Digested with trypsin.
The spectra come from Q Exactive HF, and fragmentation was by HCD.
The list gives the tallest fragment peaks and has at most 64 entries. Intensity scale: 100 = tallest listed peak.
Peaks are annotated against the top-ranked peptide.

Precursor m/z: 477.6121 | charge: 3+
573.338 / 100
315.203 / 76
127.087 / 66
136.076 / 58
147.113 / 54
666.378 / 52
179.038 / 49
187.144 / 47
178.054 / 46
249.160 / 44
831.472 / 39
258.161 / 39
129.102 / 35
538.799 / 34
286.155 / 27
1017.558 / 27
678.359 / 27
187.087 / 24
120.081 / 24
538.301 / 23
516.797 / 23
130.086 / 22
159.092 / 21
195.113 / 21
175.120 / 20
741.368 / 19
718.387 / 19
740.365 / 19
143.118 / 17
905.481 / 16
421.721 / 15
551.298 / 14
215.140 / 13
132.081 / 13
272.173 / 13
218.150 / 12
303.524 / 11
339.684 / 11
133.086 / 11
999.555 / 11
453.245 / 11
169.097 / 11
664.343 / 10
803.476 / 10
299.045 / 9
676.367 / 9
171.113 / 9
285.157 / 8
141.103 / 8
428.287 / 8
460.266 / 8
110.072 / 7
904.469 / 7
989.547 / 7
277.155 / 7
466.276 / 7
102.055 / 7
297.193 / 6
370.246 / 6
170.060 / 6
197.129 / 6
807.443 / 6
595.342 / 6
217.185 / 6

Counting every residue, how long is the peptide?
12 residues.

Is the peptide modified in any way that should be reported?
Modifications to report: none.

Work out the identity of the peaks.
147.113 is y1 | 218.150 is y2 | 315.203 is y3 | 428.287 is y4 | 516.797 is y9^2 | 573.338 is y10^2 | 666.378 is y11^2 | 286.155 is b2 | 904.469 is b7 | 129.102 is y1-H2O | 130.086 is y1-NH3 | 297.193 is y3-H2O | 258.161 is a2 | 102.055 is E immonium | 136.076 is Y immonium | 159.092 is W immonium

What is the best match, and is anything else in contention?
* VWIYRGEVLPAK: 99%